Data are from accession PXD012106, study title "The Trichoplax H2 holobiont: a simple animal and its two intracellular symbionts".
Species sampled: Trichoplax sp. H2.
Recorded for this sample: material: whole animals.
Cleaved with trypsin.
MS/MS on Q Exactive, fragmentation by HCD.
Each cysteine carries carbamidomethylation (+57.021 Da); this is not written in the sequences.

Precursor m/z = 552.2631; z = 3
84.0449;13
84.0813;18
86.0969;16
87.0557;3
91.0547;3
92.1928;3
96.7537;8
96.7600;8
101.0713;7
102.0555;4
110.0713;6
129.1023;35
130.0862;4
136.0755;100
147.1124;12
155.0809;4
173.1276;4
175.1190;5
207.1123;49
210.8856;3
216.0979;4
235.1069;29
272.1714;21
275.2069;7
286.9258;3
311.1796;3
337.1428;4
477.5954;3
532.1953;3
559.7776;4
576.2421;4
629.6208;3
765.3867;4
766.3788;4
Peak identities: {"136.0755": "immonium Y", "207.1123": "a2", "129.1023": "y1-H2O", "235.1069": "b2", "84.0813": "immonium K-NH3", "84.0449": "immonium E-H2O", "147.1124": "y1", "275.2069": "y2", "101.0713": "immonium Q", "155.0809": "internal-GP", "130.0862": "y1-NH3", "559.7776": "y10^2", "576.2421": "b6-H2O", "102.0555": "immonium E", "216.0979": "internal-TN", "87.0557": "immonium N"}
Best match: YATNSGPAQTEMEKK, probable
Calculated monoisotopic mass: 1653.7668 Da | Error: +0.4 ppm | Bonds covered: 4 of 14 | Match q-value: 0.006 | Protein: Syntaxin-binding protein 1 (TRIADDRAFT_20443, B3RPC7) | Position in protein: 256-270 | Measured neutral mass: 1653.767 Da